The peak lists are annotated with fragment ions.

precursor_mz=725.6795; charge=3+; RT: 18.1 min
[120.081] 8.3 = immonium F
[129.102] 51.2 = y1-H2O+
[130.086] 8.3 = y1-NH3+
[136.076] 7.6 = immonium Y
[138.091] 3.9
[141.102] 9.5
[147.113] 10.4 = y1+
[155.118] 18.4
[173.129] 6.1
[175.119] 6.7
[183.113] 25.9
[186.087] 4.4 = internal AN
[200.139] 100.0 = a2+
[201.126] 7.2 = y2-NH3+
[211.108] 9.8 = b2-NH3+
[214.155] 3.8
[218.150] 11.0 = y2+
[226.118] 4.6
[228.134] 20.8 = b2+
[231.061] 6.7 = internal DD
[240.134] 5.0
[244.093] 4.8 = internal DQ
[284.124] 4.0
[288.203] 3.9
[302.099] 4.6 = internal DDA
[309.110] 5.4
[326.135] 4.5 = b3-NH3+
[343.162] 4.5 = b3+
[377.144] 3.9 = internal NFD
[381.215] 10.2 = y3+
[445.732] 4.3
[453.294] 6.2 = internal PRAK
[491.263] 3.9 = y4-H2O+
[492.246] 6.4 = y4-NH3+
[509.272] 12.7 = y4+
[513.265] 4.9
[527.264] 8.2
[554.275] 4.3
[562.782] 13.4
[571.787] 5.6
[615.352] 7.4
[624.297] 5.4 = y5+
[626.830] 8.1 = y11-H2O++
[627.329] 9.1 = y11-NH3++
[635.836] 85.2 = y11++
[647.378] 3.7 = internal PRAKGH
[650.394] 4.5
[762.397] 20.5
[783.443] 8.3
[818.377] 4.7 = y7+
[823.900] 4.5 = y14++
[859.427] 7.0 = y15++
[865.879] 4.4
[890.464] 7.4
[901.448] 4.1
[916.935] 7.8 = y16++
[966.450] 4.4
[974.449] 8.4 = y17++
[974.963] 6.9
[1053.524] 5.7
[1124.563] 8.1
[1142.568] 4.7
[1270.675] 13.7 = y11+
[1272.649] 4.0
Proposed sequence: NLDDANFDPRAKGHDQYAK
Estimated confidence: 0.99
Lower-ranked matches: n/a
PTMs: none; Molecular formula: C93H139N29O32; Calculated mass: 2174.0141 Da; Error: +1.2 ppm; Bond coverage: 11 of 18; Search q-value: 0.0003; Precursor neutral mass: 2174.017 Da

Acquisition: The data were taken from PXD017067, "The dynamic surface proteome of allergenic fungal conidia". Recorded for this sample: organism: Alternaria alternata; material: resting conidia. Protease used: trypsin. The instrument in this experiment was Q Exactive.